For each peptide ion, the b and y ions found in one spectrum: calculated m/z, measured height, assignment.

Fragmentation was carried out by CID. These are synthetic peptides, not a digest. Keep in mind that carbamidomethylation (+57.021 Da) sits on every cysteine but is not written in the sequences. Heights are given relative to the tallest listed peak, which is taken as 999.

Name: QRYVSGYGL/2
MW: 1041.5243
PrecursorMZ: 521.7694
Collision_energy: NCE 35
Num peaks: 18
189.123 472 y2
274.153 1 b4++
285.167 88 b2
346.180 7 b6++
352.187 161 y3
409.208 153 y4
427.711 240 b7++
448.230 75 b3
456.222 756 b8++
496.240 422 y5
547.299 521 b4
595.309 38 y6
634.331 251 b5
691.352 215 b6
758.372 125 y7
854.416 999 b7
911.437 226 b8
914.473 7 y8

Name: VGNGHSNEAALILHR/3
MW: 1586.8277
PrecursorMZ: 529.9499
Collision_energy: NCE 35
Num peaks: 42
156.593 2 y2++
157.097 12 b2
175.119 81 y1
213.135 23 y3++
233.114 2 b5++
269.677 90 y4++
271.140 13 b3
276.630 4 b6++
312.178 262 y2
326.219 122 y5++
328.162 10 b4
361.737 101 y6++
397.256 78 y7++
398.173 54 b8++
425.262 999 y3
433.691 247 b9++
465.220 50 b5
469.210 360 b10++
518.799 104 y9++
538.346 727 y4
552.253 11 b6
562.315 110 y10++
582.294 183 b12++
630.844 124 y11++
638.836 42 b13++
651.430 417 y5
659.355 185 y12++
666.295 17 b7
716.376 161 y13++
722.467 286 y6
744.887 196 y14++
793.504 47 y7
795.338 69 b8
866.375 92 b9
922.547 5 y8
937.412 327 b10
1036.590 3 y9
1050.496 192 b11
1123.622 3 y10
1163.580 21 b12
1260.681 1 y11
1276.664 17 b13

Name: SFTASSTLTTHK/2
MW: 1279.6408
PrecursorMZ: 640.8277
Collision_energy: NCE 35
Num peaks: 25
235.108 98 b2
284.172 53 y2
336.155 190 b3
385.219 103 y3
394.219 5 y7++
407.193 39 b4
437.735 73 y8++
473.254 107 y9++
486.267 316 y4
494.225 123 b5
523.777 829 y10++
567.775 15 b11++
581.257 33 b6
597.312 81 y11++
599.351 168 y5
682.304 35 b7
700.399 276 y6
787.431 580 y7
795.388 31 b8
874.463 999 y8
896.436 37 b9
945.500 578 y9
997.484 5 b10
1046.548 415 y10
1134.543 109 b11

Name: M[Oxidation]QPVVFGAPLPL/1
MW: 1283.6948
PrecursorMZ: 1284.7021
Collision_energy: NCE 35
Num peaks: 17
373.154 3 b3
439.292 37 y4
472.222 28 b4
510.329 19 y5
567.350 27 y6
571.291 172 b5
714.419 205 y7
718.359 213 b6
775.381 80 b7
813.487 97 y8
846.418 999 b8
912.555 2 y9
943.471 27 b9
1009.608 390 y10
1056.555 921 b10
1137.667 4 y11
1153.607 53 b11

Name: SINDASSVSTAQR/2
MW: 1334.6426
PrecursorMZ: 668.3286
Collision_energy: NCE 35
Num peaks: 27
201.123 34 b2
303.178 78 y2
315.166 38 b3
331.185 2 y6++
374.215 170 y3
418.217 2 y8++
430.193 108 b4
453.736 11 y9++
475.262 459 y4
501.230 143 b5
511.249 11 y10++
562.294 999 y5
568.271 356 y11++
588.262 137 b6
624.813 21 y12++
661.363 368 y6
675.294 60 b7
748.395 538 y7
774.363 185 b8
835.427 759 y8
861.395 141 b9
906.464 311 y9
962.443 52 b10
1021.491 152 y10
1033.480 38 b11
1135.534 226 y11
1161.538 49 b12